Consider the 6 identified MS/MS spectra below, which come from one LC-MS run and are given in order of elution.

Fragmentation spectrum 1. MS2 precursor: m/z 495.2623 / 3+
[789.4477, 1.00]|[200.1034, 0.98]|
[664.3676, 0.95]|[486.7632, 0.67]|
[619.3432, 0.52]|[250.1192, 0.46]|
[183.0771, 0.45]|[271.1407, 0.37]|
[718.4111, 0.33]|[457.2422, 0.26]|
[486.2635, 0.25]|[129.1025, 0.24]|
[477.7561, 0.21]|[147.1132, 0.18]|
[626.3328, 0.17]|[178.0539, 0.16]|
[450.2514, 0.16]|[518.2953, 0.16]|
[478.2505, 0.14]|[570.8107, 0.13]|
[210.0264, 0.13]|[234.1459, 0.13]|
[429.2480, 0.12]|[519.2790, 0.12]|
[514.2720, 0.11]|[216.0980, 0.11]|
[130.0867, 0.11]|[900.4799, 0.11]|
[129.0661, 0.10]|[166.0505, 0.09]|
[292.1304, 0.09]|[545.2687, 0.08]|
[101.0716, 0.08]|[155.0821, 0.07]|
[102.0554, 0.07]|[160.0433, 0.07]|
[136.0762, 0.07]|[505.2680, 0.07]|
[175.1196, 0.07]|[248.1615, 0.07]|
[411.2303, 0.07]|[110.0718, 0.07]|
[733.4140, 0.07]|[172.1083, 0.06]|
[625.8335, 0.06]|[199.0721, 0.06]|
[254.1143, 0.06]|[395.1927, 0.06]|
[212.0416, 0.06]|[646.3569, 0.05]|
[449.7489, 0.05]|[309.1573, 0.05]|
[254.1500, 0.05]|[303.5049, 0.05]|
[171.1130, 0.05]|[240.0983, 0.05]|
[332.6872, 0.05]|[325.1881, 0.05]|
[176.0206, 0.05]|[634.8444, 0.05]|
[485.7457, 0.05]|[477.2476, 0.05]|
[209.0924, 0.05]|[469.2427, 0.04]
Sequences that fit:
- TNQIEGHFKPGQK, fairly confident, 90%
Identified fragments:
[789.4477, 1.00] "?"|[200.1034, 0.98] "?"|
[664.3676, 0.95] "?"|[486.7632, 0.67] "?"|
[619.3432, 0.52] "?"|[250.1192, 0.46] "?"|
[183.0771, 0.45] "?"|[271.1407, 0.37] "?"|
[718.4111, 0.33] "?"|[457.2422, 0.26] "b4+"|
[486.2635, 0.25] "?"|[129.1025, 0.24] "y1-H2O+"|
[477.7561, 0.21] "?"|[147.1132, 0.18] "y1+"|
[626.3328, 0.17] "y11-NH3++"|[178.0539, 0.16] "?"|
[450.2514, 0.16] "?"|[518.2953, 0.16] "?"|
[478.2505, 0.14] "?"|[570.8107, 0.13] "y10++"|
[210.0264, 0.13] "?"|[234.1459, 0.13] "?"|
[429.2480, 0.12] "y4+"|[519.2790, 0.12] "?"|
[514.2720, 0.11] "y9++"|[216.0980, 0.11] "b2+"|
[130.0867, 0.11] "y1-NH3+"|[900.4799, 0.11] "?"|
[129.0661, 0.10] "?"|[166.0505, 0.09] "?"|
[292.1304, 0.09] "?"|[545.2687, 0.08] "?"|
[101.0716, 0.08] "Imm-Q"|[155.0821, 0.07] "?"|
[102.0554, 0.07] "Imm-E"|[160.0433, 0.07] "?"|
[136.0762, 0.07] "?"|[505.2680, 0.07] "y9-H2O++"|
[175.1196, 0.07] "?"|[248.1615, 0.07] "?"|
[411.2303, 0.07] "?"|[110.0718, 0.07] "Imm-H"|
[733.4140, 0.07] "?"|[172.1083, 0.06] "?"|
[625.8335, 0.06] "y11-H2O++"|[199.0721, 0.06] "b2-NH3+"|
[254.1143, 0.06] "?"|[395.1927, 0.06] "?"|
[212.0416, 0.06] "?"|[646.3569, 0.05] "?"|
[449.7489, 0.05] "y8++"|[309.1573, 0.05] "?"|
[254.1500, 0.05] "?"|[303.5049, 0.05] "?"|
[171.1130, 0.05] "?"|[240.0983, 0.05] "?"|
[332.6872, 0.05] "?"|[325.1881, 0.05] "?"|
[176.0206, 0.05] "?"|[634.8444, 0.05] "y11++"|
[485.7457, 0.05] "?"|[477.2476, 0.05] "?"|
[209.0924, 0.05] "?"|[469.2427, 0.04] "?"

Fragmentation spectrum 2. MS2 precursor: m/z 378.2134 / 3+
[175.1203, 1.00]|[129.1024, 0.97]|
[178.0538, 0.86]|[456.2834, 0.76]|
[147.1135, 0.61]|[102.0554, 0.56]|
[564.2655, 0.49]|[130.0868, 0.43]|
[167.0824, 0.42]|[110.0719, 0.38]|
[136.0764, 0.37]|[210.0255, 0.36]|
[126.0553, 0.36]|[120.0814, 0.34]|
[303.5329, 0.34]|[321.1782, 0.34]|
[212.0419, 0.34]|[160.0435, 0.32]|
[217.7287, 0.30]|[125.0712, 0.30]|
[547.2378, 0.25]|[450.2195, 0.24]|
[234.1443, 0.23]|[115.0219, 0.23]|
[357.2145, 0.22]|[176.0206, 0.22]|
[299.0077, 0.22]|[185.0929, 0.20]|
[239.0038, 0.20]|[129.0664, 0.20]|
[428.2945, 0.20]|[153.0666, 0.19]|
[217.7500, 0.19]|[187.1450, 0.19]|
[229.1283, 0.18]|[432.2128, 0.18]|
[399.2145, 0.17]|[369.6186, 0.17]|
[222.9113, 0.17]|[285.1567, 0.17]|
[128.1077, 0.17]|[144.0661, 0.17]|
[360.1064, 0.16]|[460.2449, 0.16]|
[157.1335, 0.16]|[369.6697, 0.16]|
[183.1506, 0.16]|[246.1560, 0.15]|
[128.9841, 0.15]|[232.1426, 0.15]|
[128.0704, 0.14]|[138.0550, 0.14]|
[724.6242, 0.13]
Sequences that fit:
- KVEVLNESSK, confident, 99%
Identified fragments:
[175.1203, 1.00] "?"|[129.1024, 0.97] "y1-H2O+"|
[178.0538, 0.86] "?"|[456.2834, 0.76] "b4+"|
[147.1135, 0.61] "y1+"|[102.0554, 0.56] "Imm-E"|
[564.2655, 0.49] "y5+"|[130.0868, 0.43] "y1-NH3+"|
[167.0824, 0.42] "?"|[110.0719, 0.38] "?"|
[136.0764, 0.37] "?"|[210.0255, 0.36] "?"|
[126.0553, 0.36] "?"|[120.0814, 0.34] "?"|
[303.5329, 0.34] "?"|[321.1782, 0.34] "y3+"|
[212.0419, 0.34] "?"|[160.0435, 0.32] "?"|
[217.7287, 0.30] "?"|[125.0712, 0.30] "?"|
[547.2378, 0.25] "y5-NH3+"|[450.2195, 0.24] "y4+"|
[234.1443, 0.23] "y2+"|[115.0219, 0.23] "?"|
[357.2145, 0.22] "b3+"|[176.0206, 0.22] "?"|
[299.0077, 0.22] "?"|[185.0929, 0.20] "?"|
[239.0038, 0.20] "?"|[129.0664, 0.20] "?"|
[428.2945, 0.20] "?"|[153.0666, 0.19] "?"|
[217.7500, 0.19] "?"|[187.1450, 0.19] "?"|
[229.1283, 0.18] "?"|[432.2128, 0.18] "y4-H2O+"|
[399.2145, 0.17] "?"|[369.6186, 0.17] "?"|
[222.9113, 0.17] "?"|[285.1567, 0.17] "?"|
[128.1077, 0.17] "?"|[144.0661, 0.17] "?"|
[360.1064, 0.16] "?"|[460.2449, 0.16] "?"|
[157.1335, 0.16] "?"|[369.6697, 0.16] "?"|
[183.1506, 0.16] "?"|[246.1560, 0.15] "?"|
[128.9841, 0.15] "?"|[232.1426, 0.15] "?"|
[128.0704, 0.14] "?"|[138.0550, 0.14] "?"|
[724.6242, 0.13] "?"

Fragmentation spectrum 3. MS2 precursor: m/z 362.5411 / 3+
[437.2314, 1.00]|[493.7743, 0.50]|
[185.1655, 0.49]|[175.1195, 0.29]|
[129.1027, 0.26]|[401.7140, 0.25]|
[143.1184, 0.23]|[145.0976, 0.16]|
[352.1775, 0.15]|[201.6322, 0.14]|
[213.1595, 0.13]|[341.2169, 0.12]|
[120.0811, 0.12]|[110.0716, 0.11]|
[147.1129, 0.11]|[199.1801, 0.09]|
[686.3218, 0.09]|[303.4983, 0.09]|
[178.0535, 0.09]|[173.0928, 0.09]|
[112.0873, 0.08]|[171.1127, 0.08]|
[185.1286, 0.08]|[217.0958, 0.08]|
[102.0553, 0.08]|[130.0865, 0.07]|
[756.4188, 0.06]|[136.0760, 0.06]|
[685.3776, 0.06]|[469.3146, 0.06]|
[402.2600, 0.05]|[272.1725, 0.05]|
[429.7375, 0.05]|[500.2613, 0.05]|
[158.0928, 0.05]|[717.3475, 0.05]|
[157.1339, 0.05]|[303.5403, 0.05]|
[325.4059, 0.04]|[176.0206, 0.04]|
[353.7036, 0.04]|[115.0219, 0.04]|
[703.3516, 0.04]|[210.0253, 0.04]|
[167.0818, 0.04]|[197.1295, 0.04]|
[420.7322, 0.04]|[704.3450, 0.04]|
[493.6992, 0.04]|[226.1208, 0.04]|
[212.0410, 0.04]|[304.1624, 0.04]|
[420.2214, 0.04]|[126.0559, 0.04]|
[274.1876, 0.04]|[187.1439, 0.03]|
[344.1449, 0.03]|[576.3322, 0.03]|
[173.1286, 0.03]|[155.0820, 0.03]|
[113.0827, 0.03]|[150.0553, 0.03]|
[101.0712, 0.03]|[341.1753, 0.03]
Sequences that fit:
- VLAVGEDARR, confident, 99%
Identified fragments:
[437.2314, 1.00] "y8++"|[493.7743, 0.50] "y9++"|
[185.1655, 0.49] "a2+"|[175.1195, 0.29] "y1+"|
[129.1027, 0.26] "?"|[401.7140, 0.25] "y7++"|
[143.1184, 0.23] "internal AV-CO"|[145.0976, 0.16] "?"|
[352.1775, 0.15] "y6++"|[201.6322, 0.14] "y3++"|
[213.1595, 0.13] "b2+"|[341.2169, 0.12] "internal LAVG"|
[120.0811, 0.12] "?"|[110.0716, 0.11] "?"|
[147.1129, 0.11] "?"|[199.1801, 0.09] "?"|
[686.3218, 0.09] "y6-NH3+"|[303.4983, 0.09] "?"|
[178.0535, 0.09] "?"|[173.0928, 0.09] "?"|
[112.0873, 0.08] "Imm-R-NH3"|[171.1127, 0.08] "internal AV"|
[185.1286, 0.08] "internal LA"|[217.0958, 0.08] "?"|
[102.0553, 0.08] "Imm-E"|[130.0865, 0.07] "?"|
[756.4188, 0.06] "?"|[136.0760, 0.06] "?"|
[685.3776, 0.06] "?"|[469.3146, 0.06] "?"|
[402.2600, 0.05] "y3+"|[272.1725, 0.05] "?"|
[429.7375, 0.05] "?"|[500.2613, 0.05] "y4-NH3+"|
[158.0928, 0.05] "y1-NH3+"|[717.3475, 0.05] "?"|
[157.1339, 0.05] "internal LA-CO"|[303.5403, 0.05] "?"|
[325.4059, 0.04] "?"|[176.0206, 0.04] "?"|
[353.7036, 0.04] "?"|[115.0219, 0.04] "?"|
[703.3516, 0.04] "y6+"|[210.0253, 0.04] "?"|
[167.0818, 0.04] "?"|[197.1295, 0.04] "?"|
[420.7322, 0.04] "?"|[704.3450, 0.04] "?"|
[493.6992, 0.04] "?"|[226.1208, 0.04] "?"|
[212.0410, 0.04] "?"|[304.1624, 0.04] "?"|
[420.2214, 0.04] "?"|[126.0559, 0.04] "?"|
[274.1876, 0.04] "?"|[187.1439, 0.03] "?"|
[344.1449, 0.03] "?"|[576.3322, 0.03] "?"|
[173.1286, 0.03] "?"|[155.0820, 0.03] "?"|
[113.0827, 0.03] "?"|[150.0553, 0.03] "?"|
[101.0712, 0.03] "?"|[341.1753, 0.03] "?"

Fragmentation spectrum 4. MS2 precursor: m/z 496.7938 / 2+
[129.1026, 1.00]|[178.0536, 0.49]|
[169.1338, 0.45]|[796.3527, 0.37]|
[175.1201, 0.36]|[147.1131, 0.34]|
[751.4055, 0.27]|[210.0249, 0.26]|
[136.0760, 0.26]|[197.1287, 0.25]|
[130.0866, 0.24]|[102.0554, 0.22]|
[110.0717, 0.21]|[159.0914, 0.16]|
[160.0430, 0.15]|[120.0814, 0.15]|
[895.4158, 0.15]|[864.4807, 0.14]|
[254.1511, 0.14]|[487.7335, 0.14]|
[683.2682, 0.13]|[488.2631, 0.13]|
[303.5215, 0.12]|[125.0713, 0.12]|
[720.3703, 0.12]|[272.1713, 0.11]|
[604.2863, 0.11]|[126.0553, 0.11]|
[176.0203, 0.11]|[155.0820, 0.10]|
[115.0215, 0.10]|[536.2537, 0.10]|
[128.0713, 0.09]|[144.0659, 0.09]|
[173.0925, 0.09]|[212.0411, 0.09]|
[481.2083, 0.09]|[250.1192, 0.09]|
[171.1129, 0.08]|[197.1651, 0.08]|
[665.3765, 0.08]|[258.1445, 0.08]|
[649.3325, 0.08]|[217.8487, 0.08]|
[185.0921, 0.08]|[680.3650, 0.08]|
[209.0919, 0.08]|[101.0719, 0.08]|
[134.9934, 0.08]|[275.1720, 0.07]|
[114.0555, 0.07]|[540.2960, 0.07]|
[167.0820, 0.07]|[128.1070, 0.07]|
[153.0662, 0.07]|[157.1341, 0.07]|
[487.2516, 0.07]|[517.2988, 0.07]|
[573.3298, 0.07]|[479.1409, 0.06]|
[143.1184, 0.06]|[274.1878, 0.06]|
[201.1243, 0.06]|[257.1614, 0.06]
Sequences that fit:
- KIAYLEQK, confident, 99%
Identified fragments:
[129.1026, 1.00] "y1-H2O+"|[178.0536, 0.49] "?"|
[169.1338, 0.45] "?"|[796.3527, 0.37] "?"|
[175.1201, 0.36] "?"|[147.1131, 0.34] "y1+"|
[751.4055, 0.27] "y6+"|[210.0249, 0.26] "?"|
[136.0760, 0.26] "Imm-Y"|[197.1287, 0.25] "?"|
[130.0866, 0.24] "y1-NH3+"|[102.0554, 0.22] "Imm-E"|
[110.0717, 0.21] "?"|[159.0914, 0.16] "?"|
[160.0430, 0.15] "?"|[120.0814, 0.15] "?"|
[895.4158, 0.15] "?"|[864.4807, 0.14] "y7+"|
[254.1511, 0.14] "?"|[487.7335, 0.14] "?"|
[683.2682, 0.13] "?"|[488.2631, 0.13] "?"|
[303.5215, 0.12] "?"|[125.0713, 0.12] "?"|
[720.3703, 0.12] "?"|[272.1713, 0.11] "?"|
[604.2863, 0.11] "?"|[126.0553, 0.11] "?"|
[176.0203, 0.11] "?"|[155.0820, 0.10] "?"|
[115.0215, 0.10] "?"|[536.2537, 0.10] "?"|
[128.0713, 0.09] "?"|[144.0659, 0.09] "?"|
[173.0925, 0.09] "?"|[212.0411, 0.09] "?"|
[481.2083, 0.09] "?"|[250.1192, 0.09] "?"|
[171.1129, 0.08] "?"|[197.1651, 0.08] "?"|
[665.3765, 0.08] "?"|[258.1445, 0.08] "y2-NH3+"|
[649.3325, 0.08] "?"|[217.8487, 0.08] "?"|
[185.0921, 0.08] "?"|[680.3650, 0.08] "y5+"|
[209.0919, 0.08] "?"|[101.0719, 0.08] "Imm-Q"|
[134.9934, 0.08] "?"|[275.1720, 0.07] "y2+"|
[114.0555, 0.07] "?"|[540.2960, 0.07] "?"|
[167.0820, 0.07] "?"|[128.1070, 0.07] "?"|
[153.0662, 0.07] "?"|[157.1341, 0.07] "?"|
[487.2516, 0.07] "?"|[517.2988, 0.07] "y4+"|
[573.3298, 0.07] "?"|[479.1409, 0.06] "?"|
[143.1184, 0.06] "?"|[274.1878, 0.06] "?"|
[201.1243, 0.06] "?"|[257.1614, 0.06] "y2-H2O+"

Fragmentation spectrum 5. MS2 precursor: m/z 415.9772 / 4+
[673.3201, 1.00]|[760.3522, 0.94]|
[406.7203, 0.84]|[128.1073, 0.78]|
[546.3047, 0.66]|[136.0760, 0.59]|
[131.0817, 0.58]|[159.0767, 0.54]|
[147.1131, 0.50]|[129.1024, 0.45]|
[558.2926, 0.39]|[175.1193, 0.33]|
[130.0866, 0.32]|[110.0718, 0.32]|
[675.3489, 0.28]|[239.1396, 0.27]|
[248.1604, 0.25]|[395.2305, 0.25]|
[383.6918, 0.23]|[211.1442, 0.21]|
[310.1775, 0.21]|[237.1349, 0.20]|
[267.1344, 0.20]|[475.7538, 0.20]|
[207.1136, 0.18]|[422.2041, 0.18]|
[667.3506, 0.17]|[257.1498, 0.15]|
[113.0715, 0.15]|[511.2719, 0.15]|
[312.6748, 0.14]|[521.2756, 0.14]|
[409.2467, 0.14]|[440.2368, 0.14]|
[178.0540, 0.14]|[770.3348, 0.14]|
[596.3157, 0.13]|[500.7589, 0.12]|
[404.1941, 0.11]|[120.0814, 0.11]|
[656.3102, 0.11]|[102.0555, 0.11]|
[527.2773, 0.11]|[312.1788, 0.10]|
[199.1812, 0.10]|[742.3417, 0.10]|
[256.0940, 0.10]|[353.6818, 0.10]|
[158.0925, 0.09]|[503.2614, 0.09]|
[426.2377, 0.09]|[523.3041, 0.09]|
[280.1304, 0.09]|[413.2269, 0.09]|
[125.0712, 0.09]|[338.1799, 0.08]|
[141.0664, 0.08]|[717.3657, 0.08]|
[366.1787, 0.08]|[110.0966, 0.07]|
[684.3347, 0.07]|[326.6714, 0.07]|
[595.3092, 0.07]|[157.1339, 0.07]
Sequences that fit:
- MRINHNIAALNTHR, confident, 99%
Identified fragments:
[673.3201, 1.00] "?"|[760.3522, 0.94] "?"|
[406.7203, 0.84] "?"|[128.1073, 0.78] "?"|
[546.3047, 0.66] "?"|[136.0760, 0.59] "?"|
[131.0817, 0.58] "?"|[159.0767, 0.54] "?"|
[147.1131, 0.50] "?"|[129.1024, 0.45] "?"|
[558.2926, 0.39] "?"|[175.1193, 0.33] "y1+"|
[130.0866, 0.32] "?"|[110.0718, 0.32] "Imm-H"|
[675.3489, 0.28] "?"|[239.1396, 0.27] "?"|
[248.1604, 0.25] "?"|[395.2305, 0.25] "?"|
[383.6918, 0.23] "b6++"|[211.1442, 0.21] "?"|
[310.1775, 0.21] "?"|[237.1349, 0.20] "?"|
[267.1344, 0.20] "?"|[475.7538, 0.20] "b8++"|
[207.1136, 0.18] "y3++"|[422.2041, 0.18] "?"|
[667.3506, 0.17] "?"|[257.1498, 0.15] "?"|
[113.0715, 0.15] "?"|[511.2719, 0.15] "b9++"|
[312.6748, 0.14] "?"|[521.2756, 0.14] "?"|
[409.2467, 0.14] "?"|[440.2368, 0.14] "b7++"|
[178.0540, 0.14] "?"|[770.3348, 0.14] "?"|
[596.3157, 0.13] "?"|[500.7589, 0.12] "?"|
[404.1941, 0.11] "?"|[120.0814, 0.11] "?"|
[656.3102, 0.11] "?"|[102.0555, 0.11] "?"|
[527.2773, 0.11] "?"|[312.1788, 0.10] "y2+"|
[199.1812, 0.10] "?"|[742.3417, 0.10] "?"|
[256.0940, 0.10] "?"|[353.6818, 0.10] "?"|
[158.0925, 0.09] "y1-NH3+"|[503.2614, 0.09] "?"|
[426.2377, 0.09] "?"|[523.3041, 0.09] "?"|
[280.1304, 0.09] "?"|[413.2269, 0.09] "y3+"|
[125.0712, 0.09] "?"|[338.1799, 0.08] "?"|
[141.0664, 0.08] "?"|[717.3657, 0.08] "?"|
[366.1787, 0.08] "?"|[110.0966, 0.07] "?"|
[684.3347, 0.07] "?"|[326.6714, 0.07] "b5++"|
[595.3092, 0.07] "?"|[157.1339, 0.07] "?"

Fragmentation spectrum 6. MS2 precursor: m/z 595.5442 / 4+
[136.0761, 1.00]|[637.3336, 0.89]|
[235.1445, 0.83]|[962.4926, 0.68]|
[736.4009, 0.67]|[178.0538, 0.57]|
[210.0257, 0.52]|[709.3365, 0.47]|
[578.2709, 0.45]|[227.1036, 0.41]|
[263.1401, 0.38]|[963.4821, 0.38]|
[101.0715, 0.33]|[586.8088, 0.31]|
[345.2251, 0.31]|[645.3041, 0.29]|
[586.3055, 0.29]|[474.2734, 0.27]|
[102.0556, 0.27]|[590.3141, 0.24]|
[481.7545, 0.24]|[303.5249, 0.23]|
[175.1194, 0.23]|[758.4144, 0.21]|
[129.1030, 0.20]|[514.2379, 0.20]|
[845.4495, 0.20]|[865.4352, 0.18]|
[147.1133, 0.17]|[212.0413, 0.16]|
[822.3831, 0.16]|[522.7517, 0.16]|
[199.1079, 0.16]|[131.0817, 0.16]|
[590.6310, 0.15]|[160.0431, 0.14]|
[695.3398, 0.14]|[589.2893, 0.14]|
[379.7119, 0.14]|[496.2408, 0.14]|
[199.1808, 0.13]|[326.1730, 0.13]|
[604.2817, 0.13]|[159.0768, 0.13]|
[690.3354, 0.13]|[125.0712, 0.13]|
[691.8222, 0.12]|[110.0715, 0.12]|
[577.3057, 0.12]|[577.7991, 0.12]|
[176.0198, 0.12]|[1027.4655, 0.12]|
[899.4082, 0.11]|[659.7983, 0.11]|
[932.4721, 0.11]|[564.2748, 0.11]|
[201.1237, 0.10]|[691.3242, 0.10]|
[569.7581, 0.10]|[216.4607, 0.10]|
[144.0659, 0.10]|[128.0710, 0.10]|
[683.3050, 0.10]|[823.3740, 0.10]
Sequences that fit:
- VYAGAEHPHQAQQPEVYELRG, fairly confident, 90%
Identified fragments:
[136.0761, 1.00] "Imm-Y"|[637.3336, 0.89] "y5+"|
[235.1445, 0.83] "a2+"|[962.4926, 0.68] "y8+"|
[736.4009, 0.67] "y6+"|[178.0538, 0.57] "?"|
[210.0257, 0.52] "?"|[709.3365, 0.47] "b13++"|
[578.2709, 0.45] "?"|[227.1036, 0.41] "internal PE"|
[263.1401, 0.38] "b2+"|[963.4821, 0.38] "?"|
[101.0715, 0.33] "Imm-Q"|[586.8088, 0.31] "?"|
[345.2251, 0.31] "y3+"|[645.3041, 0.29] "b12++"|
[586.3055, 0.29] "?"|[474.2734, 0.27] "y4+"|
[102.0556, 0.27] "Imm-E"|[590.3141, 0.24] "?"|
[481.7545, 0.24] "y8++"|[303.5249, 0.23] "?"|
[175.1194, 0.23] "?"|[758.4144, 0.21] "?"|
[129.1030, 0.20] "?"|[514.2379, 0.20] "?"|
[845.4495, 0.20] "?"|[865.4352, 0.18] "y7+"|
[147.1133, 0.17] "?"|[212.0413, 0.16] "?"|
[822.3831, 0.16] "b15++"|[522.7517, 0.16] "?"|
[199.1079, 0.16] "internal PE-CO"|[131.0817, 0.16] "?"|
[590.6310, 0.15] "?"|[160.0431, 0.14] "?"|
[695.3398, 0.14] "?"|[589.2893, 0.14] "?"|
[379.7119, 0.14] "?"|[496.2408, 0.14] "?"|
[199.1808, 0.13] "?"|[326.1730, 0.13] "internal PEV"|
[604.2817, 0.13] "?"|[159.0768, 0.13] "?"|
[690.3354, 0.13] "internal PHQAQQ"|[125.0712, 0.13] "?"|
[691.8222, 0.12] "?"|[110.0715, 0.12] "Imm-H"|
[577.3057, 0.12] "?"|[577.7991, 0.12] "?"|
[176.0198, 0.12] "?"|[1027.4655, 0.12] "?"|
[899.4082, 0.11] "?"|[659.7983, 0.11] "?"|
[932.4721, 0.11] "?"|[564.2748, 0.11] "?"|
[201.1237, 0.10] "?"|[691.3242, 0.10] "?"|
[569.7581, 0.10] "?"|[216.4607, 0.10] "?"|
[144.0659, 0.10] "?"|[128.0710, 0.10] "?"|
[683.3050, 0.10] "?"|[823.3740, 0.10] "?"

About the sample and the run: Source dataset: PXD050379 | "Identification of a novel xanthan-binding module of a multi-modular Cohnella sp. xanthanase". In terms of species, the sample is from Cohnella sp. The sample: strain: 56 VKM B-36720; genome: JAZDQE000000000; material: culture supernatant (secretome); extract: in-gel tryptic digest. The peptides come from proteins digested with trypsin. Fragmentation: HCD; instrument: Q Exactive HF.